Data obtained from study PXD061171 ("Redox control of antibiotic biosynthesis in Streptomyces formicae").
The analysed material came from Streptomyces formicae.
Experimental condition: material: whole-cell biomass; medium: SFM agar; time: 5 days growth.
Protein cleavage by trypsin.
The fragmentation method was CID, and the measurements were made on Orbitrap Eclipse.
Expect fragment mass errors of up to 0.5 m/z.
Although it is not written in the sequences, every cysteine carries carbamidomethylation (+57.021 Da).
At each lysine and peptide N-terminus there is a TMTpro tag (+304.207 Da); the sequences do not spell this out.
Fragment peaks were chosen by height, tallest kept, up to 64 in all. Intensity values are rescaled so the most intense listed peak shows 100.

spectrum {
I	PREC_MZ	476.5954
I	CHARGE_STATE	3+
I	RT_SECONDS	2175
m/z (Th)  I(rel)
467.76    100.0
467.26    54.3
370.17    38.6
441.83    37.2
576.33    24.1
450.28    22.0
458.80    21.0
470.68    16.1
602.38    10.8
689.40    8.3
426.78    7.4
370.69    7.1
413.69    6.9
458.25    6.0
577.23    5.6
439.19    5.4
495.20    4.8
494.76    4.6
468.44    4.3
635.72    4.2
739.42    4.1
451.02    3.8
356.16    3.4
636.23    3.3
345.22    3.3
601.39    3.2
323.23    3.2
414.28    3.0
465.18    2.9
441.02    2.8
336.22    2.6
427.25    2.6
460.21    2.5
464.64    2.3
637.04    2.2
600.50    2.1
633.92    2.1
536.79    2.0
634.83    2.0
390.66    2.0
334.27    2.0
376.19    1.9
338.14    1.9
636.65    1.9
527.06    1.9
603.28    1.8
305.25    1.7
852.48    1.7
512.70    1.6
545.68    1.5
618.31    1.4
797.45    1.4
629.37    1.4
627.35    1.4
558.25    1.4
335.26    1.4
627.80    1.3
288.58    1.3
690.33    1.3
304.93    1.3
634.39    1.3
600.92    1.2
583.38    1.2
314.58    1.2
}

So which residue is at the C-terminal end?
R = arginine.

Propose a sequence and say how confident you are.
APEHIHTYR
Match confidence: near certain

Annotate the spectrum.
345.22  y5²⁺
370.17  b4²⁺
413.69  y6²⁺
426.78  b5²⁺
439.19  y3
470.68  precursor-H2O³⁺
576.33  y4
577.23  y4 M+1
602.38  b3
603.28  b3 M+1
689.40  y5
690.33  y5 M+1
739.42  b4

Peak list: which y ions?
y3, y4, y5 and y6.

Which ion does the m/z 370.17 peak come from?
m/z 370.17, ion b4²⁺, the first 4 residues (APEH), charge 2+.

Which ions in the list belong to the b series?
b3, b4 and b5.